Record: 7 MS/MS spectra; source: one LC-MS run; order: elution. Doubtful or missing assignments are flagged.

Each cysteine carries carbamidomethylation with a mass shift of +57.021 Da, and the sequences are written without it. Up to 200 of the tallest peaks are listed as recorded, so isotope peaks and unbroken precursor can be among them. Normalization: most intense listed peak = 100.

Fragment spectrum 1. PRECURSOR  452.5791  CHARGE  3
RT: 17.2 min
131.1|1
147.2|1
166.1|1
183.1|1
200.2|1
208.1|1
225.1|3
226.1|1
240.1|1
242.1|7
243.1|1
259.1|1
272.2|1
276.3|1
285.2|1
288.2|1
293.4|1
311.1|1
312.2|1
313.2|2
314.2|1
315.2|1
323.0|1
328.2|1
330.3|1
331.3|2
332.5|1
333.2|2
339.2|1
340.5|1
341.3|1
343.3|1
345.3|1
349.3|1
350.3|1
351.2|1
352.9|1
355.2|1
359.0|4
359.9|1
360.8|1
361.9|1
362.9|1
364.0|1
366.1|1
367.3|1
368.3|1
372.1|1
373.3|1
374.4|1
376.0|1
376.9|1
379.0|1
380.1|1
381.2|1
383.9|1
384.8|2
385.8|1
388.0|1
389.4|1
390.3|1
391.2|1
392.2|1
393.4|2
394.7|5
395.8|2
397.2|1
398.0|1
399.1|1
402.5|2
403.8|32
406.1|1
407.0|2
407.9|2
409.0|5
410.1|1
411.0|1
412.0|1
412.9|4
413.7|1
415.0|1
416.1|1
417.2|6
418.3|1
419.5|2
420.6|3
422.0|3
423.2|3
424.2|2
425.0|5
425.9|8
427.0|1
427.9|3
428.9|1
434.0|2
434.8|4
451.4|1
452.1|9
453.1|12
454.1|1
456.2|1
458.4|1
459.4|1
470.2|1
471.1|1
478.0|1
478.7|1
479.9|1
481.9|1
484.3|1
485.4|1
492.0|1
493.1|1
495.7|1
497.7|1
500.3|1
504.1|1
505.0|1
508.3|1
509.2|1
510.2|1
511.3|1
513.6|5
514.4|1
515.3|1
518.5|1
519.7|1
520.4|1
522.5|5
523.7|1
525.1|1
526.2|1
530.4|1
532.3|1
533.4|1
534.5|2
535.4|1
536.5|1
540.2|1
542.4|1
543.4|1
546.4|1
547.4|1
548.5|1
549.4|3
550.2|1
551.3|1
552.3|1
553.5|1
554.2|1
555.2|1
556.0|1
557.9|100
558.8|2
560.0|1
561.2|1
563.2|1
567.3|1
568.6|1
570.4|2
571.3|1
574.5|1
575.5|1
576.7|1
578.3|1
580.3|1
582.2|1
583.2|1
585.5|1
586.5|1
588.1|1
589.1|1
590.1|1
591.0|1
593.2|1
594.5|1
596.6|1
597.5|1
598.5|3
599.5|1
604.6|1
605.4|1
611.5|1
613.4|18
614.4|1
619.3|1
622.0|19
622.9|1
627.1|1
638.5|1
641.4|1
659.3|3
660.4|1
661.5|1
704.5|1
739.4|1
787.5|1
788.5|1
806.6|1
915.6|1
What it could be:
  IQAQQQAT[Formyl]KPSK	weak
  IQAQQQATKPS[Formyl]K	very weak
The fragments leave the site open.
Ion assignments under the best match: 225.1 b2-NH3, 242.1 b2, 423.2 b4-H2O, 522.5 y9²⁺, 557.9 y10²⁺, 570.4 y5-H2O, 571.3 y5-H2O isotope, 622.0 y11²⁺, 659.3 y6, 660.4 y6 isotope

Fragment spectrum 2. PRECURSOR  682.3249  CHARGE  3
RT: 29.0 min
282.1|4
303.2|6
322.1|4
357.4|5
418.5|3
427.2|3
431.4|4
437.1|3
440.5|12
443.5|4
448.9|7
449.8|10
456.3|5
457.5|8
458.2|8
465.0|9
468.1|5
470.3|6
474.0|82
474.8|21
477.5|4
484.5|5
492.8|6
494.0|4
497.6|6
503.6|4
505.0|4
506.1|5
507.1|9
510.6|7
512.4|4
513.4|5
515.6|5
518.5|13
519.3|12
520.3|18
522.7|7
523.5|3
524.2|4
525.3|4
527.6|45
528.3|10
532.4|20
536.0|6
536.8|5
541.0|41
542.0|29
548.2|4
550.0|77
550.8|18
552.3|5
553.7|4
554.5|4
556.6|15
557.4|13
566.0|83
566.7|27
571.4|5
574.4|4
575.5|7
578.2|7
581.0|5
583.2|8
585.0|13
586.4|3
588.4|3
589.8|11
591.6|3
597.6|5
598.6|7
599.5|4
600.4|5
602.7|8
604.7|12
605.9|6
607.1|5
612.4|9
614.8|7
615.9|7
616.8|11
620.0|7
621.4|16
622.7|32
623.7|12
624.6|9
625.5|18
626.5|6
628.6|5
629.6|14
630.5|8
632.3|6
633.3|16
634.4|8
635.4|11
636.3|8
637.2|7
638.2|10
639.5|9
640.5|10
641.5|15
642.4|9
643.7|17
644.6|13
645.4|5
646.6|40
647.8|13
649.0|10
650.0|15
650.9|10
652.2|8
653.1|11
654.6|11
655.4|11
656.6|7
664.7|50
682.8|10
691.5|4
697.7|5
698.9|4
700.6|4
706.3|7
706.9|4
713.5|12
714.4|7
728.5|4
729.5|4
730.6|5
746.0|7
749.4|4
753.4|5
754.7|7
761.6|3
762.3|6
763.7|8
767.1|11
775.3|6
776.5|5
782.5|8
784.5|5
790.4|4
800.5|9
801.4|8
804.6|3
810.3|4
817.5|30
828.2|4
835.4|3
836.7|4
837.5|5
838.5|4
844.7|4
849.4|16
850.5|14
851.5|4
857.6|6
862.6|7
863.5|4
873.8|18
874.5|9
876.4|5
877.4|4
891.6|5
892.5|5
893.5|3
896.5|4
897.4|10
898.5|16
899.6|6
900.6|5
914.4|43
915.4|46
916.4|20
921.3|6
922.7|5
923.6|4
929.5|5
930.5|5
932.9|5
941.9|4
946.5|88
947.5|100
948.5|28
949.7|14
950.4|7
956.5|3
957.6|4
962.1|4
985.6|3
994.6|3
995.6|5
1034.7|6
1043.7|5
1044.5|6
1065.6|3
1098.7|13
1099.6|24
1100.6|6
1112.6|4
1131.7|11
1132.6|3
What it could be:
  DALREQSNPSPSQDTDGVK with an M+1 precursor	strong
  DALREQSN[Deamidated]PSPSQDTDGVK	very weak
A deamidated peptide is hard to tell from a heavier isotope of the unmodified one.
Cleavages seen: 9 of 18 | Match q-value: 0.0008
Ion assignments under the best match: 303.2 y3, 456.3 b4, 474.0 y9²⁺, 541.0 b10-H2O²⁺, 550.0 b10²⁺, 566.0 y11²⁺, 622.7 y12²⁺, 713.5 b6, 762.3 y7, 763.7 b14²⁺, 800.5 b7, 849.4 y8, 897.4 b8-NH3, 914.4 b8, 946.5 y9, 1098.7 b10

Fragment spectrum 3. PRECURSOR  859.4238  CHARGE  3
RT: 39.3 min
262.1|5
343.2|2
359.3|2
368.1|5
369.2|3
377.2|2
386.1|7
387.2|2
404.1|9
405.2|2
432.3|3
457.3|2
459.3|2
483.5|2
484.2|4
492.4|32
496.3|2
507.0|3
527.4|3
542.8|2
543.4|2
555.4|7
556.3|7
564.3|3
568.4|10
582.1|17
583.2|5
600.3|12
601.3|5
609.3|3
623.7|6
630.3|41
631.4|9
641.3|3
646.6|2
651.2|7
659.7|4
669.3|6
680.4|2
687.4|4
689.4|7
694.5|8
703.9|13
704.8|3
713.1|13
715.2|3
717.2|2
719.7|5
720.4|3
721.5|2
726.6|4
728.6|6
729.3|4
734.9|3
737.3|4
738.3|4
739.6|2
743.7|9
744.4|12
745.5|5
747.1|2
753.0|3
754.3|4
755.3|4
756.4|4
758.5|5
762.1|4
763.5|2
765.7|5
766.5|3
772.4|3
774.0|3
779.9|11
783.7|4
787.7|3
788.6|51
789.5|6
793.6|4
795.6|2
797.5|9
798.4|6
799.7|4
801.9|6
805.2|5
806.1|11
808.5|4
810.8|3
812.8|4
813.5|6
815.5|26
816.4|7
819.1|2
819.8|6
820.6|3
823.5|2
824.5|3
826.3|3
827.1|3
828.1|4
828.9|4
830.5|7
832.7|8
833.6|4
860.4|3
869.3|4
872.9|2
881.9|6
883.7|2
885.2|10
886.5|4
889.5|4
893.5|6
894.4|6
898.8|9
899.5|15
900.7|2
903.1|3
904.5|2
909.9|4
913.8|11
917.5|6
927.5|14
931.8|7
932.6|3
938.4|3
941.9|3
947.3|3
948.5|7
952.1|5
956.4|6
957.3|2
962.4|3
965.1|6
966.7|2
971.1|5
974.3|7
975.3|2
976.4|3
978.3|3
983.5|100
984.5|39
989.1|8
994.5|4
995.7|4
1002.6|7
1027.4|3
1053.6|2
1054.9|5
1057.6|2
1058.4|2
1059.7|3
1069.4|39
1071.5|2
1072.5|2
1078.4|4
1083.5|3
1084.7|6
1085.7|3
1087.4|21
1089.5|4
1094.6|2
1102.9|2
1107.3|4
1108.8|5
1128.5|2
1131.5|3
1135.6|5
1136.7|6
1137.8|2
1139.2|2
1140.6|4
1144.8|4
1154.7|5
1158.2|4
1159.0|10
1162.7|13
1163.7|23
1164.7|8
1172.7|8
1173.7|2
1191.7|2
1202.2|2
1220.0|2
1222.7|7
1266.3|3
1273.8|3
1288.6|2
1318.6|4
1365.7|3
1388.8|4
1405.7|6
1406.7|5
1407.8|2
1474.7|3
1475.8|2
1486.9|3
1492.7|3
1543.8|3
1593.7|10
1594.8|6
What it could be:
  SSGATPVSGPPPPS[Formyl]ASSTPAGQPTAVSR	weak
  SSGATPVS[Formyl]GPPPPSASSTPAGQPTAVSR	very weak
The fragments leave the site open.
Ion assignments under the best match: 262.1 y2, 404.1 b5, 405.2 b5 isotope, 432.3 y4, 492.4 y10²⁺, 600.3 b7, 601.3 b7 isotope, 630.3 y6, 631.4 y6 isotope, 687.4 b8, 694.5 b16-H2O²⁺, 744.4 b9, 745.5 b9 isotope, 758.5 y7, 788.6 b18-H2O²⁺, 797.5 b18²⁺ or y8-H2O, 815.5 y8, 816.4 y8 isotope, 938.4 b11, 983.5 y10, 984.5 y10 isotope, 1084.7 y11, 1085.7 y11 isotope, 1087.4 y23²⁺, 1318.6 b15, 1405.7 b16, 1406.7 b16 isotope, 1492.7 b17, 1593.7 b18, 1594.8 b18 isotope

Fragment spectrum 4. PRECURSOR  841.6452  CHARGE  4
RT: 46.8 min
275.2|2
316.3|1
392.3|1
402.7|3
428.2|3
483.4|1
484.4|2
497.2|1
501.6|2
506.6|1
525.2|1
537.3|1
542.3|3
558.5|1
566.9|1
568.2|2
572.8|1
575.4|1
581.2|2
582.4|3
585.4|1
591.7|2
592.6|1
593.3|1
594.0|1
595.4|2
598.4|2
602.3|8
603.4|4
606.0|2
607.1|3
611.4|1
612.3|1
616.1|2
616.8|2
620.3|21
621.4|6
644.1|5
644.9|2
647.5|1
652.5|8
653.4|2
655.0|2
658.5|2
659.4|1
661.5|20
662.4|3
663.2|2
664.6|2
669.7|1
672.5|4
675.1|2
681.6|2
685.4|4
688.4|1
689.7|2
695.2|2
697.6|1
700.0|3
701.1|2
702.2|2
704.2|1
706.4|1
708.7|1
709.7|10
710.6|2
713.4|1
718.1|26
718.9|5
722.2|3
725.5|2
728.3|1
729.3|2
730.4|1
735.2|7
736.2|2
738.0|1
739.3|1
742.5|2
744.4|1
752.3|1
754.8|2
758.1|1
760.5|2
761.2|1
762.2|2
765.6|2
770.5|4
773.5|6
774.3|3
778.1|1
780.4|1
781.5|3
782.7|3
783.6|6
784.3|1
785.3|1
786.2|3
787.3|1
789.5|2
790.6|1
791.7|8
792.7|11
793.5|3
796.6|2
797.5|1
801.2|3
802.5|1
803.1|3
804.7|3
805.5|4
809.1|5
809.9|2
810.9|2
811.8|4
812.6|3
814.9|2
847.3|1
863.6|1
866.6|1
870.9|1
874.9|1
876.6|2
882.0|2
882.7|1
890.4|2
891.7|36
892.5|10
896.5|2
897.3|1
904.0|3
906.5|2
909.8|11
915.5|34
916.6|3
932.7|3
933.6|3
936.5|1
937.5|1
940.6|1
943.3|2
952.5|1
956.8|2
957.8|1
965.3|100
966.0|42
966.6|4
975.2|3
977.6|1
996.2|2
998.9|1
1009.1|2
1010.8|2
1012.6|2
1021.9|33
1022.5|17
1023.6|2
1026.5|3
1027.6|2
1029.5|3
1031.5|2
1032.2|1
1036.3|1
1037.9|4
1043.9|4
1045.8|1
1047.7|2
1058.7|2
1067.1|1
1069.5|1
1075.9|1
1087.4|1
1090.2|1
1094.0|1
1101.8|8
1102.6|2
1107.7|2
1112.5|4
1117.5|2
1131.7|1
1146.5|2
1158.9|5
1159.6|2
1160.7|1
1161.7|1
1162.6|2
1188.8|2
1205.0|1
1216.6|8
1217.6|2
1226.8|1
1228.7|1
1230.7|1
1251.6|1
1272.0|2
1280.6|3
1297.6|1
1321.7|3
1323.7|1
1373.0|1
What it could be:
  HPVTGQPSQDNCIFVVN[Deamidated]DQTVATM[Oxidation]TSEDKK	weak
  HPVTGQPSQDNCIFVVNDQTVATM[Oxidation]TSEDKK with an M+1 precursor	very weak
A deamidated peptide is hard to tell from a heavier isotope of the unmodified one.
Ion assignments under the best match: 602.3 b6-H2O, 620.3 b6, 621.4 b6 isotope, 661.5 b12²⁺, 718.1 b13²⁺, 792.7 y14²⁺, 891.7 y16²⁺, 909.8 y24-H2O³⁺ or y24-NH3³⁺, 915.5 y24³⁺ or b9-NH3, 965.3 y17²⁺, 1021.9 y18²⁺, 1026.5 y9, 1027.6 y9 isotope, 1029.5 b10-H2O, 1101.8 y19²⁺, 1216.6 y21²⁺, 1280.6 y22²⁺, 1321.7 b12

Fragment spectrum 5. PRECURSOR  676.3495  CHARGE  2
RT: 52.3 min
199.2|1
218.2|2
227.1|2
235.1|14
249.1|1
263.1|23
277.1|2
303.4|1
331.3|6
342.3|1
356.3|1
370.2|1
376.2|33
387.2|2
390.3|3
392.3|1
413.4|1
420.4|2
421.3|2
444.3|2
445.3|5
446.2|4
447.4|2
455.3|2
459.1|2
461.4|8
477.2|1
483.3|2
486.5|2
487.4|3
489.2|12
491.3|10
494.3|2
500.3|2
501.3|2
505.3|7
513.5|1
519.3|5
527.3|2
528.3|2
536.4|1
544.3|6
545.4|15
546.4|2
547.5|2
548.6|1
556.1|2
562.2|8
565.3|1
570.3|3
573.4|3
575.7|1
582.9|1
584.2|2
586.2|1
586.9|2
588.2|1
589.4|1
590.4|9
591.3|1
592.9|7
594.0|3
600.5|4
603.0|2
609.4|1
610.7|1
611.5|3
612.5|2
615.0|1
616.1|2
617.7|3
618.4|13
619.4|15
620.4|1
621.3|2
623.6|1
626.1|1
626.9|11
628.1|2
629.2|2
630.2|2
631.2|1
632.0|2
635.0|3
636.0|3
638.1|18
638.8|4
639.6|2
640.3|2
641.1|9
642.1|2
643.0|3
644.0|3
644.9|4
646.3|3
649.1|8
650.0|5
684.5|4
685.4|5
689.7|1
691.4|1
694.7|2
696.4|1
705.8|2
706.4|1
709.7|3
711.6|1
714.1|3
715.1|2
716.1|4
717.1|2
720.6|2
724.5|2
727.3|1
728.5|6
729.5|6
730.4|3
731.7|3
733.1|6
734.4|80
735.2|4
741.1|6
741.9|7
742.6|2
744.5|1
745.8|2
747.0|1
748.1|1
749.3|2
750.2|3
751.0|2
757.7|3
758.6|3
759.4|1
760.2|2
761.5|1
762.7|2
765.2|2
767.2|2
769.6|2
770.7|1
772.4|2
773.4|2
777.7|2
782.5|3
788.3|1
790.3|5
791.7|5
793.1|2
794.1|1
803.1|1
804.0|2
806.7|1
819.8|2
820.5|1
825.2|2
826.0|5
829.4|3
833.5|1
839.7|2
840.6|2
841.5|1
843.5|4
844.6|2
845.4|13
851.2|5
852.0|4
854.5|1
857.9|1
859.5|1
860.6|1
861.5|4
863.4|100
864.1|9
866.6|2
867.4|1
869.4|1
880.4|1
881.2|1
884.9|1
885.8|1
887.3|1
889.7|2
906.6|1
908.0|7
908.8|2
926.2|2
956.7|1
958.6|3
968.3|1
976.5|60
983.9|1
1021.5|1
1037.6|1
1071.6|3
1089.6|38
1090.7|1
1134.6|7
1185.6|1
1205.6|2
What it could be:
  VYLLEN[Deamidated]GACIAK	very strong
Cleavages seen: 11 of 11 | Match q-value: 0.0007
Ion assignments: 218.2 y2, 235.1 a2, 263.1 b2, 331.3 y3, 376.2 b3, 461.4 a4, 489.2 b4 or y9²⁺, 491.3 y4, 544.3 y5-H2O, 545.4 y10²⁺ or y5-NH3, 562.2 y5, 590.4 a5, 618.4 b5, 619.4 y6, 620.4 y6 isotope, 626.9 y11²⁺, 734.4 y7, 735.2 y7 isotope, 845.4 y8-H2O, 861.5 b8, 863.4 y8, 976.5 y9, 1071.6 y10-H2O, 1089.6 y10, 1090.7 y10 isotope, 1134.6 b10, 1205.6 b11

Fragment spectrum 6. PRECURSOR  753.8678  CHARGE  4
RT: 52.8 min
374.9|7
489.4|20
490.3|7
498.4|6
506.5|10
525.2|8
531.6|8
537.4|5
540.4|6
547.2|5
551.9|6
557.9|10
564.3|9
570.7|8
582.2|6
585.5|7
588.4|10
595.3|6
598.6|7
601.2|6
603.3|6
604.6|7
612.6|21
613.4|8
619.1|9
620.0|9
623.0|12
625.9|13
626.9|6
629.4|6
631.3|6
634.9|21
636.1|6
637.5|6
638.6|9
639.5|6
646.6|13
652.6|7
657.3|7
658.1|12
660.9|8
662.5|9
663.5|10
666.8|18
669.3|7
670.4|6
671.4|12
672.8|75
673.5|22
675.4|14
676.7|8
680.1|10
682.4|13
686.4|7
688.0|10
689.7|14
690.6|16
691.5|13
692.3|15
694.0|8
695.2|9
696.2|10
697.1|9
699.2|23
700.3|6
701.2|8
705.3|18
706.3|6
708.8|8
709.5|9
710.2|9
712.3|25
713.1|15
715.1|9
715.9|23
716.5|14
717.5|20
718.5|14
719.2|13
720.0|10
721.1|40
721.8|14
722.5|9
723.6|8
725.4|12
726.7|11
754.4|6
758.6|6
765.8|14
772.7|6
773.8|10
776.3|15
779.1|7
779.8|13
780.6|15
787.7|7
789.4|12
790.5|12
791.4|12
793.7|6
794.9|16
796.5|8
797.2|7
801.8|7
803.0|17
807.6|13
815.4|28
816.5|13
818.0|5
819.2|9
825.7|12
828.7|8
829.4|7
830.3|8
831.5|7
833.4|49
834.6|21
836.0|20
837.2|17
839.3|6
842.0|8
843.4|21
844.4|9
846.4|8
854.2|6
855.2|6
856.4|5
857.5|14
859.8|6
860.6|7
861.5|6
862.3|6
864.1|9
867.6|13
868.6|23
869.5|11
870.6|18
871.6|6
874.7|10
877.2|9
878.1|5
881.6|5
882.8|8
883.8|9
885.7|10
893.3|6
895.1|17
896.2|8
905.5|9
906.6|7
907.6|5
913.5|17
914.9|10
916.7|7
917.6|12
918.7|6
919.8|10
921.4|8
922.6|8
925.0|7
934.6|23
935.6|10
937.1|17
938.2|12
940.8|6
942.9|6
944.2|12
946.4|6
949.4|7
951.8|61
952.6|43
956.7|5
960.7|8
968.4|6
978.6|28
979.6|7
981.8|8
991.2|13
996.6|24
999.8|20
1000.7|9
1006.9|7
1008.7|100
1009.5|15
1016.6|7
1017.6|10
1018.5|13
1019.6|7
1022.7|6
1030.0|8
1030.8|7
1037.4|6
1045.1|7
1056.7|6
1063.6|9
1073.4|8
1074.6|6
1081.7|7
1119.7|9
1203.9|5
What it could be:
  DIQEHKFIEAGQYNDNLYGTSVQSVR with an M+1 precursor	very strong
Cleavages seen: 8 of 25 | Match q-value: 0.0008
Ion assignments: 489.4 y4, 490.3 y4 isotope, 588.4 y5, 672.8 b17³⁺, 675.4 y6, 780.6 b13²⁺, 833.4 y8, 895.1 b15²⁺, 951.8 b16²⁺, 996.6 y9, 1008.7 b17²⁺

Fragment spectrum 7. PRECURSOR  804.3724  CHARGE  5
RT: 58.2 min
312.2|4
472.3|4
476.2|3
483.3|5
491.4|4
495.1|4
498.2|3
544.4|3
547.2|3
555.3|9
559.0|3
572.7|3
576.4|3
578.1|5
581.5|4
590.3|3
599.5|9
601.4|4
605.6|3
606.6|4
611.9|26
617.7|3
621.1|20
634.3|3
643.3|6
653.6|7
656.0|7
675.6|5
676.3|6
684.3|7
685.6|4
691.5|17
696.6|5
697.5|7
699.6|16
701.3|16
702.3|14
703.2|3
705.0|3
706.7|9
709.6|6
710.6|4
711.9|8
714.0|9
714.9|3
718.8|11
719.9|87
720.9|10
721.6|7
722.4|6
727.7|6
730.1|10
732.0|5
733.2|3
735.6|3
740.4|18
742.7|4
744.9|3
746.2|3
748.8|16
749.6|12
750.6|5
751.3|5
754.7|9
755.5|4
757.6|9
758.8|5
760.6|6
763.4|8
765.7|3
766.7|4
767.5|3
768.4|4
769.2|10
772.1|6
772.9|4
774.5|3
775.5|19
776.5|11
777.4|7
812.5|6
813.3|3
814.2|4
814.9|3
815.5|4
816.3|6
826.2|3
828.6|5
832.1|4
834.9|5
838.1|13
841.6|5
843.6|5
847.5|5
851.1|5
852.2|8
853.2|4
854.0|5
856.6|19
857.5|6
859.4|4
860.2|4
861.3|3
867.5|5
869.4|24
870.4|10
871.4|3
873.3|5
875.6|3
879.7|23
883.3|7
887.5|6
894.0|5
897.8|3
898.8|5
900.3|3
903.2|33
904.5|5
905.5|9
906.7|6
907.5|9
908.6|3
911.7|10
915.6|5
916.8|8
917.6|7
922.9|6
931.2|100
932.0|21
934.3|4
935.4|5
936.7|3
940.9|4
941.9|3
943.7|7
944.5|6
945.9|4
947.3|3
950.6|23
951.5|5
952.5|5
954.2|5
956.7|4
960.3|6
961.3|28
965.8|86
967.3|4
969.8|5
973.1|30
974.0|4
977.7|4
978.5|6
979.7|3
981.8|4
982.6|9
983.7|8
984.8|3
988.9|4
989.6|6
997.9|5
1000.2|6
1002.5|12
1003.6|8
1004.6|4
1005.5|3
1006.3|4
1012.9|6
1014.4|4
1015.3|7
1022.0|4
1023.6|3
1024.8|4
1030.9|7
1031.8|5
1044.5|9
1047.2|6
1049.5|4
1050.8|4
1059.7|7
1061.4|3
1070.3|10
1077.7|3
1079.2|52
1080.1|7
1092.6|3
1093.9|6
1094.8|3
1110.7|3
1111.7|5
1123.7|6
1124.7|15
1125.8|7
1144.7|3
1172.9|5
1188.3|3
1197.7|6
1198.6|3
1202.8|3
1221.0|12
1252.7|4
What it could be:
  SASQDRLEDVTTHHPWPCSTSQDALSQLGQEGWHR with an M+1 precursor	very strong
Cleavages seen: 18 of 34 | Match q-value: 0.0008
Ion assignments: 312.2 y2, 498.2 y3, 555.3 y4, 599.5 y10²⁺, 684.3 y5, 691.5 y12²⁺, 719.9 y19³⁺, 740.4 b7-H2O, 812.5 y6, 813.3 y6 isotope, 838.1 b15²⁺, 856.6 y15²⁺, 869.4 y7, 879.7 b23³⁺, 887.5 b8, 903.2 b24³⁺, 931.2 b16²⁺, 950.6 y17²⁺, 973.1 y25³⁺, 982.6 y8, 1002.5 b9, 1003.6 b9 isotope, 1079.2 y19²⁺, 1221.0 y21²⁺

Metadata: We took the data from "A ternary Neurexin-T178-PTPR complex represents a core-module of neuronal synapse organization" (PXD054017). The study's record names Mus musculus and Rattus norvegicus. Experimental condition: material: brain membrane fraction; treatment: affinity purification with anti-NRX1A; method: Orbitrap Elite, CID top10. The enzyme used for digestion was trypsin. MS/MS fragmentation: CID. Fragment m/z values are accurate only to about 0.5.